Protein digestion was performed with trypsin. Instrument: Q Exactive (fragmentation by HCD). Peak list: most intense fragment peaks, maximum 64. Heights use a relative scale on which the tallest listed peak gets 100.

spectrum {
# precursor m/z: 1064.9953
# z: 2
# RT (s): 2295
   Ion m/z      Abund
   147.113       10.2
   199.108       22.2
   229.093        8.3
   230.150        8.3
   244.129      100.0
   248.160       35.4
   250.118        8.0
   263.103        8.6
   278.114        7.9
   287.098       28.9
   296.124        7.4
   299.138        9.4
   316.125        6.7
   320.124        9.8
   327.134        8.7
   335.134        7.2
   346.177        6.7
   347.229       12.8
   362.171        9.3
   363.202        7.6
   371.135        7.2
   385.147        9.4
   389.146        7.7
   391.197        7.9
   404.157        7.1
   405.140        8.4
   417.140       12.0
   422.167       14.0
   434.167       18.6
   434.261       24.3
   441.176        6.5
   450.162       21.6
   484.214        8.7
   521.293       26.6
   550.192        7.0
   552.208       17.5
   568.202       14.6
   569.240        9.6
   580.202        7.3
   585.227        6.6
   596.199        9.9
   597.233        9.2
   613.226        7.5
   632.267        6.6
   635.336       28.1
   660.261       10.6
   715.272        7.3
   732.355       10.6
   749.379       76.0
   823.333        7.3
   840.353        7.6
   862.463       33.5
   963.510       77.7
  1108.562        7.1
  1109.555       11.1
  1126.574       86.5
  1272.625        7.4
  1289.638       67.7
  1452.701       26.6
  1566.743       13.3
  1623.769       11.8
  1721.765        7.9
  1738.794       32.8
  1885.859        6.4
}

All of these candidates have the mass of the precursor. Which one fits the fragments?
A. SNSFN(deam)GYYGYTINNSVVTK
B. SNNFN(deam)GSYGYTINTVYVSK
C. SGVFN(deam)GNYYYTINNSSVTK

SGVFN(deam)GNYYYTINNSSVTK, option C.

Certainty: 99%
Marked peaks:
147.113	y1
248.160	y2
347.229	y3
434.261	y4
521.293	y5
635.336	y6
749.379	y7
862.463	y8
963.510	y9
1126.574	y10
1289.638	y11
1452.701	y12
1566.743	y13
1623.769	y14
1738.794	y15
1885.859	y16
244.129	b3
391.197	b4
840.353	b8
230.150	y2-H2O
732.355	y7-NH3
1108.562	y10-H2O
1109.555	y10-NH3
1721.765	y15-NH3
660.261	b7-NH3
823.333	b8-NH3
363.202	a4
229.093	NN internal
250.118	NY-CO internal
263.103	FN(deam) internal
278.114	NY internal
287.098	N(deam)GN internal
299.138	YY-CO internal
316.125	NNS internal
320.124	FN(deam)G internal
327.134	YY internal
335.134	GNY internal
362.171	VFN(deam) internal
434.167	FN(deam)GN internal
441.176	NYY internal
450.162	N(deam)GNY internal